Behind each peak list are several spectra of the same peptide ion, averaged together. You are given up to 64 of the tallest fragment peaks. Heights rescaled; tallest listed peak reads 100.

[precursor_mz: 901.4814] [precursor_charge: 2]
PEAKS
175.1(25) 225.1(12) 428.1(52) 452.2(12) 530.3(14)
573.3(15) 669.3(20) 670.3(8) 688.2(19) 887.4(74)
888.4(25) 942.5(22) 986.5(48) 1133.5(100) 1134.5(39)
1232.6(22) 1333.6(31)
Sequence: KDPQTVFVAGATGQAGVR
Est. probability: 0.90
Could also be: none close
Formula: C78H128N24O25 | Monoisotopic mass: 1800.9482 Da
Interpreted peaks: y_1 at 175.1, b_4-17 at 452.2, y_5 at 530.3, b_6 at 669.3, y_7 at 688.2, y_10 at 887.4, y_10 iso1 at 888.4, y_11 at 986.5, y_12 at 1133.5, y_12 iso1 at 1134.5, y_13 at 1232.6, y_14 at 1333.6

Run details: Sampled organism(s): Zea mays. Fragmentation method: HCD. MS2 resolution: low (0.5 m/z tolerance).